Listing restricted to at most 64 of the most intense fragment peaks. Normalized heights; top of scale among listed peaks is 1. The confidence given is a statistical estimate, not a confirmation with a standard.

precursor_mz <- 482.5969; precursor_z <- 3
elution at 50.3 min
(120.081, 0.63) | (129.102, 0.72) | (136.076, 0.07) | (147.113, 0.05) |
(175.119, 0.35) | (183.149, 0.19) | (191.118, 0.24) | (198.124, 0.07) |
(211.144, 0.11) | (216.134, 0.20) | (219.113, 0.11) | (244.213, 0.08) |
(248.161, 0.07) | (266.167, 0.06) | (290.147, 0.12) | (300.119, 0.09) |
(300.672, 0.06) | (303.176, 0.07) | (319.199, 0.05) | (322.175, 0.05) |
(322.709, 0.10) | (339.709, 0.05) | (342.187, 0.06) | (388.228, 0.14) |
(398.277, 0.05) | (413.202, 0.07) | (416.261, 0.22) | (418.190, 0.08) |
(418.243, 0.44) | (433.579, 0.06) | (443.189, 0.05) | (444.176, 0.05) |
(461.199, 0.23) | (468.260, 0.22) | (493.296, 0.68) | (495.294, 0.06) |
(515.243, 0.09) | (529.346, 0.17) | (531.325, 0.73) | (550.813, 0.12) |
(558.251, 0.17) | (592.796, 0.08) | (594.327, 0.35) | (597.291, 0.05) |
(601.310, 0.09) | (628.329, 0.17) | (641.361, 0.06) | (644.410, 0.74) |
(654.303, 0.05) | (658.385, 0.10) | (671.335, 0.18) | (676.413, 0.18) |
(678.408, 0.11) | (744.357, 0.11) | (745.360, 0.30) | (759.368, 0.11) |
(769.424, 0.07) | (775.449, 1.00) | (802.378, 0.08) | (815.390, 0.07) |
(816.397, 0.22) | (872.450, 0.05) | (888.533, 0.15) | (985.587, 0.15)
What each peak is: 175.119 y1 +R | 290.147 y2 +D | 418.243 y3 +K | 531.325 y4 +L | 266.167 y4++ | 644.410 y5 +L | 322.709 y5++ | 775.449 y6 +M | 388.228 y6++ | 888.533 y7 +I | 985.587 y8 +P | 493.296 y8++ | 550.813 y9++ +D | 594.327 y10++ +S | 461.199 b4 | 558.251 b5 +P | 671.335 b6 +I | 802.378 b7 +M | 443.189 b4-H2O | 444.176 b4-NH3 | 183.149 int PI-CO | 198.124 int KS-H2O | 211.144 int PI | 216.134 int KS | 300.119 int SDP | 342.187 int PIM | 413.202 int SDPI
Possible identities:
- (carb)-SKSDPIMLLKDR (confidence 0.90)
PTMs: carbamylation on the N-terminus
Elemental formula: C61H108N18O20S
Protein's organism: Mus musculus

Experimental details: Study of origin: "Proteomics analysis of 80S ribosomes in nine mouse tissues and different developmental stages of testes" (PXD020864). This one is from Mus musculus. Proteolysis: trypsin. Spectra were recorded on Orbitrap Fusion Lumos using HCD fragmentation.